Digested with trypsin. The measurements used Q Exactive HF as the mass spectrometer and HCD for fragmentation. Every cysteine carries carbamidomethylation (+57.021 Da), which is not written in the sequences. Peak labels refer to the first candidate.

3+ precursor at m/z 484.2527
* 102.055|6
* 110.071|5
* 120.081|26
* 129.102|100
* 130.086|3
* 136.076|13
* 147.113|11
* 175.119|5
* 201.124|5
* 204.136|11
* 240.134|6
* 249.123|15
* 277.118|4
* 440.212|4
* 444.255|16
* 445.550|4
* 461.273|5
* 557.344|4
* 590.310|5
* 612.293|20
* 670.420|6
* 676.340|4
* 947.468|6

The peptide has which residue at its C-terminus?
Lysine [K].

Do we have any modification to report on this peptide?
No modifications to list.

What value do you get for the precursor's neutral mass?
1449.736 Da. Working: subtract the proton mass 1.00728 from the m/z, then multiply by 3.

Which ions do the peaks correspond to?
147.113: y1, 204.136: y2, 461.273: y4, 590.310: y5, 947.468: y8, 612.293: y10++, 676.340: y11++, 129.102: y1-H2O, 130.086: y1-NH3, 102.055: Imm-E, 120.081: Imm-F

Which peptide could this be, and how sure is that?
VKFEEDIEKEGK (prob. 99%)

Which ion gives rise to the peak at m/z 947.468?
The signal at m/z 947.468 corresponds to y8, namely the last 8 residues (EDIEKEGK), charge 1+.

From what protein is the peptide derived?
Regulator of chromosome condensation (ran-3, Q18211), residues 234 to 245.